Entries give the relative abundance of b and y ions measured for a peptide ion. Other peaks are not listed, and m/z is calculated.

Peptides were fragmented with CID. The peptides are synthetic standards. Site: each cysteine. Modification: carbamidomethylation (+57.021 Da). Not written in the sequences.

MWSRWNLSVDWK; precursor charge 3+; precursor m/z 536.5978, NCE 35
167.100=1 "y2++"
274.147=1 "y4++"
281.134=1 "b4++"
317.663=1 "y5++"
318.127=14 "b2"
333.192=38 "y2"
374.173=2 "b5++"
374.205=2 "y6++"
405.159=2 "b3"
431.195=13 "b6++"
431.227=13 "y7++"
448.219=4 "y3"
487.737=10 "b7++"
524.267=7 "y8++"
531.253=2 "b8++"
547.287=6 "y4"
561.260=1 "b4"
602.317=2 "y9++"
634.320=22 "y5"
638.301=35 "b10++"
645.833=100 "y10++"
731.340=3 "b11++"
738.873=74 "y11++"
747.340=7 "b5"
747.404=7 "y6"
861.382=5 "b6"
861.446=5 "y7"
974.466=4 "b7"
1047.526=1 "y8"
1061.499=1 "b8"
1160.567=1 "b9"
1275.594=1 "b10"

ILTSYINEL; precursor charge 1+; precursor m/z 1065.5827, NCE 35
328.223=1 "b3"
375.187=3 "y3"
488.271=4 "y4"
578.318=21 "b5"
651.335=14 "y5"
691.403=34 "b6"
738.367=11 "y6"
805.445=20 "b7"
839.415=11 "y7"
934.488=100 "b8"
952.499=6 "y8"

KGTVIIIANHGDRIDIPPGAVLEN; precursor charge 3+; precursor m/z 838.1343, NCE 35
250.166=1 "b5++"
262.103=1 "y2"
287.171=1 "b3"
363.250=1 "b7++"
375.187=2 "y3"
386.240=1 "b4"
474.256=1 "y4"
499.324=1 "b5"
524.319=1 "b10++"
545.293=1 "y5"
552.830=1 "b11++"
602.314=1 "y6"
610.343=3 "b12++"
612.408=1 "b6"
647.362=1 "y12++"
688.394=3 "b13++"
699.367=4 "y7"
725.492=4 "b7"
733.386=1 "y14++"
744.936=4 "b14++"
796.420=37 "y8"
796.529=37 "b8"
801.915=3 "y15++"
802.449=26 "b15++"
858.937=100 "y16++"
858.991=100 "b16++"
894.455=1 "y17++"
907.518=8 "b17++"
909.504=3 "y9"
910.572=2 "b9"
950.997=1 "y18++"
956.044=2 "b18++"
984.555=4 "b19++"
1007.539=1 "y19++"
1020.073=29 "b20++"
1024.531=1 "y10"
1047.631=1 "b10"
1064.081=1 "y20++"
1069.608=50 "b21++"
1104.652=1 "b11"
1113.616=1 "y21++"
1126.150=29 "b22++"
1137.615=1 "y11"
1190.671=8 "b23++"
1192.650=6 "y23++"
1219.679=1 "b12"
1293.716=1 "y12"
1375.781=1 "b13"
1408.743=1 "y13"
1465.765=1 "y14"
1488.865=1 "b14"
1603.891=1 "b15"
1716.866=2 "y16"
1716.976=2 "b16"
1787.903=1 "y17"
1900.988=1 "y18"

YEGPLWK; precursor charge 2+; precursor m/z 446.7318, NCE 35
147.113=2 "y1"
272.168=1 "y4++"
293.113=39 "b2"
300.679=1 "y5++"
333.192=3 "y2"
350.135=2 "b3"
447.187=1 "b4"
543.329=3 "y4"
560.271=1 "b5"
600.350=100 "y5"
729.393=9 "y6"
746.351=3 "b6"

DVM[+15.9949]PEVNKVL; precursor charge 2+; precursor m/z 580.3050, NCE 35
215.103=2 "b2"
231.170=3 "y2"
351.213=1 "y6++"
359.265=2 "y3"
362.138=13 "b3"
399.740=1 "y7++"
459.191=1 "b4"
465.223=21 "b8++"
473.257=24 "y8++"
473.308=24 "y4"
514.758=100 "b9++"
522.792=6 "y9++"
572.377=3 "y5"
588.233=1 "b5"
687.302=6 "b6"
701.419=1 "y6"
798.472=33 "y7"
801.345=3 "b7"
929.440=23 "b8"
945.507=4 "y8"
1028.508=15 "b9"
1044.576=1 "y9"

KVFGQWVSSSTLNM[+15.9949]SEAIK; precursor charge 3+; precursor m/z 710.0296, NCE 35
228.171=1 "b2"
260.197=4 "y2"
274.158=1 "y5++"
280.663=1 "b5++"
331.234=9 "y3"
347.676=1 "y6++"
375.239=2 "b3"
404.697=10 "y7++"
423.237=10 "b7++"
432.261=4 "b4"
460.277=10 "y4"
461.239=12 "y8++"
466.753=5 "b8++"
510.269=5 "b9++"
511.763=9 "y9++"
547.309=22 "y5"
553.785=4 "b10++"
555.279=10 "y10++"
560.319=10 "b5"
598.795=8 "y11++"
660.851=49 "b12++"
691.845=14 "y13++"
694.344=21 "y6"
746.398=14 "b6"
784.885=5 "y14++"
791.390=32 "b14++"
808.387=100 "y7"
834.906=10 "b15++"
845.467=22 "b7"
848.914=6 "y15++"
877.425=4 "y16++"
921.471=34 "y8"
932.499=10 "b8"
934.946=40 "b17++"
950.959=5 "y17++"
1000.493=8 "y18++"
1019.531=8 "b9"
1022.519=13 "y9"
1106.563=6 "b10"
1109.551=9 "y10"
1196.583=4 "y11"
1207.611=6 "b11"
1283.615=6 "y12"
1320.695=5 "b12"

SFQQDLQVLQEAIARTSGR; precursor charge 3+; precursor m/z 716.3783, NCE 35
232.140=1 "y2"
235.108=5 "b2"
288.664=1 "y5++"
319.172=1 "y3"
324.183=3 "y6++"
363.166=4 "b3"
380.725=3 "y7++"
416.243=3 "y8++"
420.220=1 "y4"
480.765=3 "y9++"
491.225=4 "b4"
544.794=12 "y10++"
576.321=1 "y5"
601.336=27 "y11++"
606.252=6 "b5"
647.358=1 "y6"
650.870=32 "y12++"
719.336=1 "b6"
760.442=1 "y7"
771.442=40 "y14++"
828.955=78 "y15++"
831.480=2 "y8"
847.394=3 "b7"
864.457=2 "b15++"
914.981=2 "b16++"
946.463=3 "b8"
957.014=100 "y17++"
958.497=3 "b17++"
960.522=2 "y9"
987.008=1 "b18++"
1059.547=2 "b9"
1088.581=1 "y10"
1187.605=1 "b10"
1201.665=1 "y11"
1300.733=1 "y12"
1316.648=1 "b11"
1387.685=1 "b12"
1500.769=1 "b13"
1571.806=1 "b14"

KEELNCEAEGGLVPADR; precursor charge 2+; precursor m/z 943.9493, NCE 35
290.146=1 "y2"
361.183=2 "y3"
387.187=2 "b3"
392.719=1 "y8++"
457.241=1 "y9++"
458.236=100 "y4"
500.271=3 "b4"
552.237=1 "b9++"
557.280=16 "y11++"
557.304=16 "y5"
609.259=1 "b11++"
614.314=2 "b5"
637.296=1 "y12++"
670.388=4 "y6"
694.317=1 "y13++"
715.335=1 "b13++"
727.410=8 "y7"
763.861=1 "b14++"
774.345=5 "b6"
784.431=35 "y8"
799.380=1 "b15++"
815.380=1 "y15++"
879.902=1 "y16++"
903.388=8 "b7"
913.474=22 "y9"

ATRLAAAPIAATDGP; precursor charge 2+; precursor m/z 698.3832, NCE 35
288.119=4 "y3"
328.198=1 "b7++"
329.193=2 "b3"
376.724=1 "b8++"
389.167=10 "y4"
433.266=2 "b9++"
442.277=8 "b4"
460.204=11 "y5"
468.785=9 "b10++"
504.303=9 "b11++"
513.314=16 "b5"
531.241=15 "y6"
554.827=7 "b12++"
584.352=32 "b6"
612.341=10 "y13++"
640.852=40 "b14++"
644.325=1 "y7"
655.389=100 "b7"
741.378=71 "y8"
752.441=2 "b8"
812.415=19 "y9"
865.525=39 "b9"
883.452=7 "y10"
936.562=33 "b10"
954.489=3 "y11"
1007.600=39 "b11"
1067.573=2 "y12"
1108.647=16 "b12"
1223.674=17 "y13"
1280.696=9 "b14"